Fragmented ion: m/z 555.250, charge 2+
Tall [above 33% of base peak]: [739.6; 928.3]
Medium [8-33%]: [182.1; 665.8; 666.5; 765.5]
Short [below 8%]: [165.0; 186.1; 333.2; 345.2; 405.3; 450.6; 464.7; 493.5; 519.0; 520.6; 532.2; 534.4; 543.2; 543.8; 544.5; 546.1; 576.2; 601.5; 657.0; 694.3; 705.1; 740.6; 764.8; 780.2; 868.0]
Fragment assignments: 182.1: y1 | 345.2: y2 | 576.2: y4 | 705.1: y5 | 405.3: b3 | 534.4: b4 | 694.3: b5 | 765.5: b6 | 928.3: b7 | 464.7: b7++ | 666.5: a5
Best hit: KIYEC(cam)AYY, probability 99%
Formula: C52H72N10O15S | Calculated monoisotopic mass: 1108.4899 Da | Cleavages seen: 5 of 7 | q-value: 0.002 | Protein match: Iron-containing alcohol dehydrogenase (FXB42_01820, A0A5D0WWM4) | Measured neutral mass: 1108.485 Da | Order not fixed by the main ion series: K1-Y3

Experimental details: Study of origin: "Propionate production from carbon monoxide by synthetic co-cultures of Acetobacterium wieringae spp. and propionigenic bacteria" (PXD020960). Species in the dataset: Acetobacterium wieringae and Anaerotignum neopropionicum DSM 3847. Sample conditions: strain: Acetobacterium wieringae strain JM + Anaerotignum neopropionicum DSM 3847; material: cell pellet; treatment: carbon monoxide with 20 mM acetate; medium: basal medium with 1 mM formate, 0.1 g/L yeast extract, 20 mM acetate, CO/N2/CO2 (50:30:20) headspace; time: day 4; extract: SDS lysate, in-gel trypsin digest; fraction: gel slice 2. The enzyme used for digestion was trypsin. Spectra were recorded on LTQ Orbitrap using CID fragmentation. Fragment m/z values are accurate only to about 0.5.